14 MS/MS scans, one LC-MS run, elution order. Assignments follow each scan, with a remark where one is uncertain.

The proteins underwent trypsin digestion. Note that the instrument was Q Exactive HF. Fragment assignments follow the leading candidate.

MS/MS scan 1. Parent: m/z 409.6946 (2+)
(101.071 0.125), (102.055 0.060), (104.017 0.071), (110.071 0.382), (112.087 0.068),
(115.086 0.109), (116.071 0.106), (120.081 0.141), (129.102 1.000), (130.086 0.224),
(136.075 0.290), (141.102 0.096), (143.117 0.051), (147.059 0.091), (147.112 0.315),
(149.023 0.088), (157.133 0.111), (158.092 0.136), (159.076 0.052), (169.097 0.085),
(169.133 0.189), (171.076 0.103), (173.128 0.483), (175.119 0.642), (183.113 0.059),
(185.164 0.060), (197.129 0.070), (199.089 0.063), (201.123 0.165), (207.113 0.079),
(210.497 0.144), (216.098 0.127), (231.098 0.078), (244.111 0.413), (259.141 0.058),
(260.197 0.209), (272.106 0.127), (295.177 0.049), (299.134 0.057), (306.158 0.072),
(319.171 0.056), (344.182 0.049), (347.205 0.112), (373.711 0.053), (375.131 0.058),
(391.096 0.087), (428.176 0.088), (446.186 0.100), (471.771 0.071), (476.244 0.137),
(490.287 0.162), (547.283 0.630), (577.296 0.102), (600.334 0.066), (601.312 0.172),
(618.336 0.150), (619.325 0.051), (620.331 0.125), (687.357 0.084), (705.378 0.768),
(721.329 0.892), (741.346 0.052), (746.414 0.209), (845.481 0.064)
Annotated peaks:
- 102.055: immonium E
- 112.087: immonium R-NH3
- 158.092: y1-NH3
- 175.119: y1
- 244.111: a2
- 259.141: y2-NH3
- 272.106: b2
- 347.205: y3
- 375.131: internal-C[+71.0371]AE
- 476.244: y4
- 547.283: y5
- 721.329: y6
Candidate: PC[+71.0371]AEATR (90%)
Observed mass: 817.375 Da

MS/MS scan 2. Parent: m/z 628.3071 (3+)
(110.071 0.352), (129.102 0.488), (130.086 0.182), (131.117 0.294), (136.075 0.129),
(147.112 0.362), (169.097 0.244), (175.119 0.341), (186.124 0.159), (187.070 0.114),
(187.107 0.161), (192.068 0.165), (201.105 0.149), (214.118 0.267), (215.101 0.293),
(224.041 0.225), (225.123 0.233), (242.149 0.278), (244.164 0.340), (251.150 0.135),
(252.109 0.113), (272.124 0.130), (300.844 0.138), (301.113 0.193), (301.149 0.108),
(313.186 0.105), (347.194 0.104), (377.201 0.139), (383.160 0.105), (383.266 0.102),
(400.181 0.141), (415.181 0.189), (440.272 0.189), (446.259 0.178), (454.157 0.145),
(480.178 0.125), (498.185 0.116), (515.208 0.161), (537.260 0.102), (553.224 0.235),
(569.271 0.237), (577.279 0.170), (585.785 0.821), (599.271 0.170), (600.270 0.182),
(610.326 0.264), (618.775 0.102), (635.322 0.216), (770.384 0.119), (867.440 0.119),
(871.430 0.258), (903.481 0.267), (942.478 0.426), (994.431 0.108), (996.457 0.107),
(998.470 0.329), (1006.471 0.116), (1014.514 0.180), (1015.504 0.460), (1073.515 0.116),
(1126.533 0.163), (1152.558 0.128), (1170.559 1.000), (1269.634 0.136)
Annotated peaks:
- 110.071: immonium H
- 175.119: y1
- 187.107: a2
- 215.101: b2
- 272.124: b3
- 301.113: internal-GEN
- 313.186: internal-NVV
- 383.160: b4-H2O
- 400.181: internal-GENV
- 440.272: y3
- 498.185: b5-NH3
- 515.208: b5
- 537.260: y9++
- 577.279: y10-NH3++
- 585.785: y10++
- 635.322: y11++
- 770.384: y6
- 871.430: y7
- 942.478: y8
- 1073.515: y9
- 1152.558: y10-H2O
- 1170.559: y10
- 1269.634: y11
Candidate: VDGENVVPMATSQDHKR (99%)
Cleavages seen: 11 of 16
Observed mass: 1881.899 Da

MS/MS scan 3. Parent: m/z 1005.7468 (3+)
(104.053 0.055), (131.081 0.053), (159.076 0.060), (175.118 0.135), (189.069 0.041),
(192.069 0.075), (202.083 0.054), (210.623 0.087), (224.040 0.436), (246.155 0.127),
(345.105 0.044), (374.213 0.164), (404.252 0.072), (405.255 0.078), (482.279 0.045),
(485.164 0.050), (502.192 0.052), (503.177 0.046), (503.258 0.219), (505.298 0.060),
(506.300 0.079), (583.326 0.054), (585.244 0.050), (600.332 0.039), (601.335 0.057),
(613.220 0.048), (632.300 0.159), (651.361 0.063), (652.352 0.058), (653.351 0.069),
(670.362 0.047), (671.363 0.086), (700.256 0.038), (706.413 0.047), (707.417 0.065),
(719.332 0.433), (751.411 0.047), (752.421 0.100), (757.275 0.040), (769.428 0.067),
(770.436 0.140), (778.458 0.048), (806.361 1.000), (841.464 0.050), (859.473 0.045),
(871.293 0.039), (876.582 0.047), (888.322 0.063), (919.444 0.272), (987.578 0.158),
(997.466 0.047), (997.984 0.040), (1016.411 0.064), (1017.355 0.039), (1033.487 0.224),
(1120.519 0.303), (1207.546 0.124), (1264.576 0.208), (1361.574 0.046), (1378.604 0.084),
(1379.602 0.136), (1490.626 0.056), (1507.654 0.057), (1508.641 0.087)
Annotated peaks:
- 104.053: immonium M
- 131.081: a2
- 159.076: b2
- 175.118: y1
- 189.069: internal-GM
- 202.083: internal-SN
- 246.155: y2
- 345.105: internal-NN(deam)D
- 374.213: y3
- 485.164: b5-H2O
- 503.177: b5
- 503.258: y4
- 613.220: b6-H2O
- 632.300: y5
- 700.256: b7-H2O
- 719.332: y6
- 757.275: b8-H2O
- 806.361: y7
- 888.322: b9-H2O
- 919.444: y8
- 1017.355: b11-NH3
- 1033.487: y9
- 1120.519: y10
- 1207.546: y11
- 1264.576: y12
- 1361.574: y13-NH3
- 1378.604: y13
- 1379.602: y13 13C
- 1490.626: y14-NH3
- 1507.654: y14
Candidate: SANN(deam)DQSGMGAGAGTGMENGSSNLSSEEQAR (45%) / SAN(deam)NDQSGMGAGAGTGMENGSSNLSSEEQAR (35%) / SANNDQ(deam)SGMGAGAGTGMENGSSNLSSEEQAR (5%) / SANNDQSGMGAGAGTGMEN(deam)GSSNLSSEEQAR (5%)
Observed mass: 3014.219 Da

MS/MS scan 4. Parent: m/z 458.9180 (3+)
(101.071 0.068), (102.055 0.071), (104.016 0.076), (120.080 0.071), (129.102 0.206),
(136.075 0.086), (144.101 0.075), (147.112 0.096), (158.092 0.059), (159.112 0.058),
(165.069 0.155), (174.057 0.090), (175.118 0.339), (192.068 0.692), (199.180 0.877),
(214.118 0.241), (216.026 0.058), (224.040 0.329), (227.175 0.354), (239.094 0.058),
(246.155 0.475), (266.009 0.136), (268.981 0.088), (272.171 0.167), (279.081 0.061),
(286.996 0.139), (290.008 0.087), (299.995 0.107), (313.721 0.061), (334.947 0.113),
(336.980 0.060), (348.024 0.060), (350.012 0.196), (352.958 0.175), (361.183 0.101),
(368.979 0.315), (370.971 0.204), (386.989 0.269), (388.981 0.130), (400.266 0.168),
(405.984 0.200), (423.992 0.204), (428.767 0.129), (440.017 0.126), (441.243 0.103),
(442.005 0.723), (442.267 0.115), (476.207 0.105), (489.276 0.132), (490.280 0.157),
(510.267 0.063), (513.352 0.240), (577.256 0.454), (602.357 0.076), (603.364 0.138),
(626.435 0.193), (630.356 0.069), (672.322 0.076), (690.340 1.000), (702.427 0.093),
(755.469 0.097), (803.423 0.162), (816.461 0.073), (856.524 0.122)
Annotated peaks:
- 101.071: immonium Q
- 102.055: immonium E
- 158.092: y1-NH3
- 175.118: y1
- 272.171: y2
- 313.721: y5++
- 400.266: y3
- 428.767: y7++
- 513.352: y4
- 626.435: y5
- 755.469: y6
- 856.524: y7
Candidate: M(ox)QGSVTELLKPR (40%)
Observed mass: 1373.732 Da

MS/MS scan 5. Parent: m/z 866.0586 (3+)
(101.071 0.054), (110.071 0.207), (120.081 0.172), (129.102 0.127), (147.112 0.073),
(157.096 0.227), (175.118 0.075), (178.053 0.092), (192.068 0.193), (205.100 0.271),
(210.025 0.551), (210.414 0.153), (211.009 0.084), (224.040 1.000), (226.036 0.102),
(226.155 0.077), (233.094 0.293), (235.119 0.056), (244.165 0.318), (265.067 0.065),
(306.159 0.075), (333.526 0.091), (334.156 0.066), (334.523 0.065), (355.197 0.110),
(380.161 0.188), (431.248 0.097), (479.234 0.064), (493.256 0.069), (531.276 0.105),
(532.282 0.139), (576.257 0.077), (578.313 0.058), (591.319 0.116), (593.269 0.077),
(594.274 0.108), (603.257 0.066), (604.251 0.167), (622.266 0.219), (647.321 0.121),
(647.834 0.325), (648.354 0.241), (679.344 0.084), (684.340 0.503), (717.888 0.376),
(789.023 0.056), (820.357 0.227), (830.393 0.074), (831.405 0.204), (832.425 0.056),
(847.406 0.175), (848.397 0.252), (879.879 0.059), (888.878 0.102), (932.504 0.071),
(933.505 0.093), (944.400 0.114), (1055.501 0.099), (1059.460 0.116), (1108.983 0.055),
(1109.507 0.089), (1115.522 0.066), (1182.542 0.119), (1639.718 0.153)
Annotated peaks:
- 101.071: immonium Q
- 110.071: immonium H
- 120.081: immonium F
- 175.118: y1
- 205.100: a2
- 233.094: b2
- 334.156: y6-NH3++
- 380.161: b3
- 479.234: b4
- 576.257: b5-NH3
- 593.269: b5
- 684.340: y6
- 820.357: y15++
- 831.405: y7
- 879.879: y16-H2O++
- 888.878: y16++
- 944.400: y17-NH3++
- 1055.501: y9
- 1059.460: y19++
- 1182.542: y21++
- 1639.718: y15
Candidate: TMFVNVQHPGEEGDSHFPNNSPR (90%)
Cleavages seen: 10 of 22
Observed mass: 2595.154 Da

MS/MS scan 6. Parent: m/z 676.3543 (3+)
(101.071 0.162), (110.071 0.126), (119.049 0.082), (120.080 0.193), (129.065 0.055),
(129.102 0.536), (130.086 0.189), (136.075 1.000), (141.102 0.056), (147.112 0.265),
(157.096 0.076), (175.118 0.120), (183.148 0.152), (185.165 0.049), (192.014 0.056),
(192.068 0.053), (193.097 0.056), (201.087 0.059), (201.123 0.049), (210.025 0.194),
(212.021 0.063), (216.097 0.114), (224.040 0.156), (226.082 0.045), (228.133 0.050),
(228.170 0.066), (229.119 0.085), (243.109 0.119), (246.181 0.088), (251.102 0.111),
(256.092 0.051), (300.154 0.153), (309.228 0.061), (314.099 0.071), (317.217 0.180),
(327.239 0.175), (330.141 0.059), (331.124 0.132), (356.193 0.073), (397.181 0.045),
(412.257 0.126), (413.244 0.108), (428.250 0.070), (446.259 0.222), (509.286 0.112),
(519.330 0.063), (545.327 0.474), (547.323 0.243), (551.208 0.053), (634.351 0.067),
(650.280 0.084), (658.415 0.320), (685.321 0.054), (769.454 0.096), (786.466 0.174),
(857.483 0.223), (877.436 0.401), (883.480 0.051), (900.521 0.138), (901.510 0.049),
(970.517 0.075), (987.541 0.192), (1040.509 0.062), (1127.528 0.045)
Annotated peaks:
- 101.071: immonium Q
- 129.102: y1-H2O
- 130.086: y1-NH3
- 136.075: immonium Y
- 147.112: y1
- 157.096: internal-VG
- 201.087: internal-EA
- 201.123: internal-VE-CO
- 216.097: internal-SQ
- 228.170: b2
- 229.119: internal-VE
- 243.109: internal-NQ
- 246.181: y2
- 251.102: internal-YS
- 300.154: internal-VEA
- 309.228: b3-H2O
- 317.217: y3
- 327.239: b3
- 330.141: internal-SNQ
- 331.124: internal-SQD
- 356.193: internal-NQI
- 428.250: y4-H2O
- 446.259: y4
- 519.330: a5
- 545.327: y5
- 547.323: b5
- 634.351: b6
- 658.415: y6
- 685.321: b12++
- 769.454: y7-NH3
- 786.466: y7
- 877.436: b8
- 883.480: y8-NH3
- 900.521: y8
- 970.517: y9-NH3
- 987.541: y9
- 1040.509: b9
- 1127.528: b10
Candidate: KVVGYSQDYSNQIVEAVK (99%)
Cleavages seen: 14 of 17
Observed mass: 2026.041 Da

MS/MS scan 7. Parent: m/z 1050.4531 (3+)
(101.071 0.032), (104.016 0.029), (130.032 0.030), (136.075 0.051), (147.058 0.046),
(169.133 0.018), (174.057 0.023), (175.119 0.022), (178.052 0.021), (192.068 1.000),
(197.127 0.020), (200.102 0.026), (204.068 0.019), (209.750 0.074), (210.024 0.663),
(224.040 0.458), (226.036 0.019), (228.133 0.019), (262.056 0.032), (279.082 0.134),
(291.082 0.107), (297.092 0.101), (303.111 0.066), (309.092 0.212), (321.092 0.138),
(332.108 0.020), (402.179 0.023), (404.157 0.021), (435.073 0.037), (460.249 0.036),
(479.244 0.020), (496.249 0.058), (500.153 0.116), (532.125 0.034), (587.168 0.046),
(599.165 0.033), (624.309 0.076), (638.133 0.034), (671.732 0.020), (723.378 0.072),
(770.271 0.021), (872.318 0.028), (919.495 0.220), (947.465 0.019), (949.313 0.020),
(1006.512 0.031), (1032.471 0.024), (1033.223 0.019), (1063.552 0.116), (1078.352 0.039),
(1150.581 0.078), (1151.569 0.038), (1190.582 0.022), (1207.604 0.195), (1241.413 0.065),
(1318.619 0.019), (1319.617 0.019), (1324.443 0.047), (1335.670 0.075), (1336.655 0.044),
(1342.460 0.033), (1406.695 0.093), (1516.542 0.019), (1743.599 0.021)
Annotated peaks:
- 101.071: immonium Q
- 136.075: immonium Y
- 175.119: y1
- 332.108: b3
- 402.179: internal-C[+71.0371]QV
- 404.157: internal-TC[+71.0371]Q
- 460.249: y8++
- 496.249: y4
- 624.309: y5
- 671.732: b11++
- 723.378: y6
- 872.318: b14++
- 919.495: y8
- 949.313: b8
- 1006.512: y9
- 1063.552: y10
- 1078.352: b9
- 1150.581: y11
- 1190.582: y12-NH3
- 1207.604: y12
- 1241.413: b10
- 1318.619: y13-NH3
- 1319.617: y13-NH3 13C
- 1324.443: b11-H2O
- 1335.670: y13
- 1342.460: b11
- 1406.695: y14
Candidate: SDEYN[+0.9840]SHDEYTC[+71.0371]QVAQGSGSPVVQSFSR (85%)
Observed mass: 3148.337 Da

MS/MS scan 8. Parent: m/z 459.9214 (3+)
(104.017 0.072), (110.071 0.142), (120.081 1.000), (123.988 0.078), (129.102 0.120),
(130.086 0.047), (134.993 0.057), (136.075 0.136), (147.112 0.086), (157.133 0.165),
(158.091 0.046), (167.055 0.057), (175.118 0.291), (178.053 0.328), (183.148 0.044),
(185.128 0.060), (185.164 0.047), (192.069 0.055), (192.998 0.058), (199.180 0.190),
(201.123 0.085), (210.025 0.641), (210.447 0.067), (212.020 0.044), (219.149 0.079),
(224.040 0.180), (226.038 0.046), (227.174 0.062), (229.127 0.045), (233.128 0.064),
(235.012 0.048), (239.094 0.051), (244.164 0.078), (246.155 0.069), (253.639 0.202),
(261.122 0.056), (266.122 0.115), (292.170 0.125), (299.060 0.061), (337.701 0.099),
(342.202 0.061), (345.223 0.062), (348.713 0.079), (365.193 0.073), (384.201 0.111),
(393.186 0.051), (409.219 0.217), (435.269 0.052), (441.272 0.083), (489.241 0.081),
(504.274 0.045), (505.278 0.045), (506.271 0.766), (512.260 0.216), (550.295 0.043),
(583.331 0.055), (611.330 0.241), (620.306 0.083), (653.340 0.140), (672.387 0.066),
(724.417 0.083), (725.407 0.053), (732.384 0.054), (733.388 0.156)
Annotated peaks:
- 110.071: immonium H
- 120.081: immonium F
- 136.075: immonium Y
- 158.091: y1-NH3
- 175.118: y1
- 219.149: a2
- 229.127: y2-NH3
- 233.128: internal-PY-CO
- 246.155: y2
- 253.639: y4++
- 261.122: internal-PY
- 266.122: internal-HQ
- 365.193: internal-VHQ
- 384.201: b3
- 409.219: y3
- 489.241: y4-NH3
- 506.271: y4
- 512.260: b4
- 583.331: a5
- 611.330: b5
- 653.340: y5
- 724.417: b6
Candidate: FVHQVLFPYAR isolated at M+1 (99%)
Cleavages seen: 8 of 10
Observed mass: 1376.742 Da (M+1 peak)

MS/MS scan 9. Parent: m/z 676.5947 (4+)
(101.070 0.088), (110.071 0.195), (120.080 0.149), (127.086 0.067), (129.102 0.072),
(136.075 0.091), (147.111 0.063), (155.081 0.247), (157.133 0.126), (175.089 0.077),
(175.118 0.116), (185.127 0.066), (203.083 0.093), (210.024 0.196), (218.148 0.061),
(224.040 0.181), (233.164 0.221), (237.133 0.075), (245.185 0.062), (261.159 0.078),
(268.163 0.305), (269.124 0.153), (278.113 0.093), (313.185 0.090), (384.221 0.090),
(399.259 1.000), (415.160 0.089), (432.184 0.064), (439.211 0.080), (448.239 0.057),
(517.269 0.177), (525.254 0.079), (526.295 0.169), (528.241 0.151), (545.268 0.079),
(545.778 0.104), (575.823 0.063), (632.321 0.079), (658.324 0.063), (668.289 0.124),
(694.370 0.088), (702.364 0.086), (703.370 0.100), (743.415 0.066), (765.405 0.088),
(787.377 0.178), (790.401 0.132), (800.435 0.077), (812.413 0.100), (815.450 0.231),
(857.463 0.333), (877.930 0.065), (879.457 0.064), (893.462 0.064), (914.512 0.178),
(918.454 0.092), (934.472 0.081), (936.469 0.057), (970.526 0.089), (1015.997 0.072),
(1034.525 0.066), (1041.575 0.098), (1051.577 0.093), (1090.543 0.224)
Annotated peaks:
- 101.070: immonium Q
- 110.071: immonium H
- 127.086: a2
- 136.075: immonium Y
- 155.081: b2
- 175.118: y1
- 268.163: internal-PIG
- 269.124: b3
- 525.254: b14+++
- 703.370: y6
- 787.377: b14++
- 790.401: y7
- 812.413: y21+++
- 877.930: y15++
- 893.462: b16++
- 918.454: y8
- 934.472: y16++
- 1015.997: y17++
Candidate: PGNPIGHYITDRDHIVQSAEQSLR (90%)
Cleavages seen: 10 of 23
Observed mass: 2702.350 Da

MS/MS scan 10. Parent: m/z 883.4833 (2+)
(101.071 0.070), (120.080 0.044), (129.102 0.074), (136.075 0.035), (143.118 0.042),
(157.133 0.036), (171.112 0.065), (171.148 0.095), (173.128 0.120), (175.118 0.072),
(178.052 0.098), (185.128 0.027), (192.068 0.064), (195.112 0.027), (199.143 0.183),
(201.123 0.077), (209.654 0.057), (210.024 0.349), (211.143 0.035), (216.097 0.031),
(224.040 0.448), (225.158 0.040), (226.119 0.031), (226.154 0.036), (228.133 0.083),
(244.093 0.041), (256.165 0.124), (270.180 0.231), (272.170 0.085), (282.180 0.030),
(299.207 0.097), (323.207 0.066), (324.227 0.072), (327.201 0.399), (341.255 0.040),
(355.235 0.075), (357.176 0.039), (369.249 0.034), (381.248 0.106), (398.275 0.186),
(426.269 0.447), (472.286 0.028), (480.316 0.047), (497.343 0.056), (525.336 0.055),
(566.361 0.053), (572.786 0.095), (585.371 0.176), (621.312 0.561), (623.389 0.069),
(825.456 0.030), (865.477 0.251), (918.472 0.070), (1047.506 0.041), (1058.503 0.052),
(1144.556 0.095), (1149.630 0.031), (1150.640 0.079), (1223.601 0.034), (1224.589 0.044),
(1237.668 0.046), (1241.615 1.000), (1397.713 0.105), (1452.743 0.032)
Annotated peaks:
- 143.118: internal-VA-CO
- 171.112: internal-VA
- 171.148: a2
- 173.128: internal-LS-CO
- 175.118: y1
- 195.112: internal-PP
- 199.143: b2
- 201.123: internal-LS
- 211.143: internal-IP
- 228.133: internal-AVG
- 256.165: internal-VGV
- 270.180: b3
- 272.170: y2
- 327.201: internal-VAVG
- 341.255: a4
- 369.249: b4
- 398.275: a5
- 426.269: b5
- 472.286: y4
- 497.343: a6
- 525.336: b6
- 572.786: y10++
- 585.371: y5
- 621.312: y11++
- 918.472: y8
- 1047.506: y9
- 1144.556: y10
- 1223.601: y11-H2O
- 1224.589: y11-NH3
- 1241.615: y11
- 1397.713: y13
Candidate: VVAVGVPPESMDLSIPR (75%)
Observed mass: 1764.952 Da

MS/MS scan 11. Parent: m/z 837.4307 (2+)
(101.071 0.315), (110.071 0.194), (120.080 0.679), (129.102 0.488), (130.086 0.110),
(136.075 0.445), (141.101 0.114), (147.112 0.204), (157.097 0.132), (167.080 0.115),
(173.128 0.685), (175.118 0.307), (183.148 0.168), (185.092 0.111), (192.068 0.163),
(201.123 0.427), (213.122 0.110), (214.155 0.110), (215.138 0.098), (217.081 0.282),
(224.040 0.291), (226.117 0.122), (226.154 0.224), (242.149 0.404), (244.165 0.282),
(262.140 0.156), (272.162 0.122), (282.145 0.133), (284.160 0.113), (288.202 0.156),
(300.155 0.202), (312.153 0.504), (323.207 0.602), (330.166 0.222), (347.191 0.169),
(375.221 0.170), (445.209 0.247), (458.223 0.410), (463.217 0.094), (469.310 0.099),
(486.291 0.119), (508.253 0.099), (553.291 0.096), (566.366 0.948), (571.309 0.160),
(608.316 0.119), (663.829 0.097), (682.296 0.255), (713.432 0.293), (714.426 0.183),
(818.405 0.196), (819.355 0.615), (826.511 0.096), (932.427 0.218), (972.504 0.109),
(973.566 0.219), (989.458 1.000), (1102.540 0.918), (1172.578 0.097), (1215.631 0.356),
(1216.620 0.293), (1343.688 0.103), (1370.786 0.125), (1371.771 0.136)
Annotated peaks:
- 101.071: immonium Q
- 110.071: immonium H
- 120.080: immonium F
- 175.118: y1
- 214.155: internal-LQ-CO
- 215.138: internal-TL
- 217.081: b2
- 242.149: internal-LQ
- 312.153: b3-H2O
- 330.166: b3
- 458.223: b4
- 508.253: y4
- 553.291: b5-H2O
- 571.309: b5
- 608.316: y10++
- 663.829: y11-NH3++
- 682.296: y5
- 819.355: y6
- 932.427: y7
- 989.458: y8
- 1102.540: y9
- 1215.631: y10
- 1343.688: y11
Candidate: DTLQILGIHC[+71.0371]FGER isolated at M+1 (90%)
Observed mass: 1672.847 Da (M+1 peak)

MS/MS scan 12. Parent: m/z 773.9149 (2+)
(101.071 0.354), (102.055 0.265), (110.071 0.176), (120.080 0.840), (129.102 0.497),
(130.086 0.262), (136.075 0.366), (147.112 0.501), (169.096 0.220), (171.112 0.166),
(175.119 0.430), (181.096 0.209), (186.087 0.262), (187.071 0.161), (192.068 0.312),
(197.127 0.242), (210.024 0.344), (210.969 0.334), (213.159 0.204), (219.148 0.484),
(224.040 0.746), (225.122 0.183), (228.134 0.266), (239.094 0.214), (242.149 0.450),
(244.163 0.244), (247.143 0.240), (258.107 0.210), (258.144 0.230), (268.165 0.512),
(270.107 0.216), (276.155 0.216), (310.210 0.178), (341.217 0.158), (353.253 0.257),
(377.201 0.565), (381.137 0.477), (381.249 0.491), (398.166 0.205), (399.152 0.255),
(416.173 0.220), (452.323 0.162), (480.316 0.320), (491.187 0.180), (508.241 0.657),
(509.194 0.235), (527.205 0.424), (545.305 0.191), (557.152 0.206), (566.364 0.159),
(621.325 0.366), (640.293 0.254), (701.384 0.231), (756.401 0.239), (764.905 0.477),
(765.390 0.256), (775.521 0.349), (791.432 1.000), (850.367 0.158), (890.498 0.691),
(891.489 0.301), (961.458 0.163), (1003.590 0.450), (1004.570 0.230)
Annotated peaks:
- 101.071: a1
- 102.055: immonium E
- 129.102: y1-H2O
- 130.086: y1-NH3
- 147.112: y1
- 186.087: b2
- 258.144: y2-H2O
- 270.107: b3-NH3
- 276.155: y2
- 341.217: internal-QLV
- 377.201: y3
- 398.166: b4-H2O
- 399.152: b4-NH3
- 416.173: b4
- 508.241: y4
- 527.205: b5-NH3
- 621.325: y5
- 640.293: b6-NH3
- 764.905: parent-H2O++
- 765.390: parent-NH3++
- 791.432: y7
- 890.498: y8
- 1003.590: y9
Candidate: QGTEQLVGLIMTEK (90%)
Cleavages seen: 10 of 13
Observed mass: 1545.815 Da

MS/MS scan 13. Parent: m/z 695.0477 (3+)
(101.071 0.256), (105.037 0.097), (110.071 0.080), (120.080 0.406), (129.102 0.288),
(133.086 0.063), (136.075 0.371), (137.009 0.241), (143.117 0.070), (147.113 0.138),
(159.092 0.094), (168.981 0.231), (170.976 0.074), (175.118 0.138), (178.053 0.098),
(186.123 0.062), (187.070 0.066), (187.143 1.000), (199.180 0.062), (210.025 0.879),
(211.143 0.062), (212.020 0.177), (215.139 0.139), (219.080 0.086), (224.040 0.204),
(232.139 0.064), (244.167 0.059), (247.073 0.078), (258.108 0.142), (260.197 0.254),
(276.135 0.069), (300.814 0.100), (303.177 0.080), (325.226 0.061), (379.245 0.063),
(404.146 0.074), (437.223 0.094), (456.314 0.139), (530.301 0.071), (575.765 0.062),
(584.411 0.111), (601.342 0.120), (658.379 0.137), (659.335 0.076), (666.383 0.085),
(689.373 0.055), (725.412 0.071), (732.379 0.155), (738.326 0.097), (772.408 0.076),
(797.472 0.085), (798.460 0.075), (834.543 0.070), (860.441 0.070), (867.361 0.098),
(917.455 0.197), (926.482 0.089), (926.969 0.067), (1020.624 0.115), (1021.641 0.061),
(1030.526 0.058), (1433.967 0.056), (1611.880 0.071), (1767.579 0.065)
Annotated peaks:
- 101.071: immonium Q
- 175.118: y1
- 232.139: y2
- 303.177: y3
- 530.301: y5
- 601.342: y6
- 666.383: b6-H2O
- 732.379: y7
- 797.472: b7
- 860.441: y8
- 917.455: y9
Candidate: EKLEALLPASLGQMAQVAGR isolated at M+1 (90%)
Cleavages seen: 9 of 19
Observed mass: 2082.121 Da (M+1 peak)

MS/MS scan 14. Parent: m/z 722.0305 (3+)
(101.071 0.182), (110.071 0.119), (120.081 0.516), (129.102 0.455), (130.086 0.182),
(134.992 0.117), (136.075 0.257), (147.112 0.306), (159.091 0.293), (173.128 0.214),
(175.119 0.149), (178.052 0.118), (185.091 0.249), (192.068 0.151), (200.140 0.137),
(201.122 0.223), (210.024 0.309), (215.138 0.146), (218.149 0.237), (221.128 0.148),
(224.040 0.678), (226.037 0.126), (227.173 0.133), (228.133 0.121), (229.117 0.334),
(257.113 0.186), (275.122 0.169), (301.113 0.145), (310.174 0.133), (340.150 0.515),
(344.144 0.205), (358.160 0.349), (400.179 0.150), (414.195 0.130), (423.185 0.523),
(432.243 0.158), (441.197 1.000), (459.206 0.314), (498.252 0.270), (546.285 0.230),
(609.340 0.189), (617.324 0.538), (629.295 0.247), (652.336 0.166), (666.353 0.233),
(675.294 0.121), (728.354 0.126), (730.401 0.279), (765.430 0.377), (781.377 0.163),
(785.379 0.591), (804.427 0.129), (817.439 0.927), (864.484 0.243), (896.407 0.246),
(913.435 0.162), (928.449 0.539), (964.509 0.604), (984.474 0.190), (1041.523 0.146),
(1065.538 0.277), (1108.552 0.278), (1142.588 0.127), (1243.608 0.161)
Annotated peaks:
- 101.071: immonium Q
- 120.081: immonium F
- 129.102: y1-H2O
- 130.086: y1-NH3
- 136.075: immonium Y
- 147.112: y1
- 310.174: y2
- 344.144: internal-VED
- 498.252: y4
- 629.295: y5
- 666.353: b5
- 728.354: y6
- 765.430: b6
- 785.379: y7
- 864.484: b7
- 896.407: y8-NH3
- 913.435: y8
- 984.474: y9
- 1108.552: b9
Candidate: KYNLFVVEDAAQGVMSTYK isolated at M+1 (99%)
Cleavages seen: 12 of 18
Observed mass: 2163.070 Da (M+1 peak)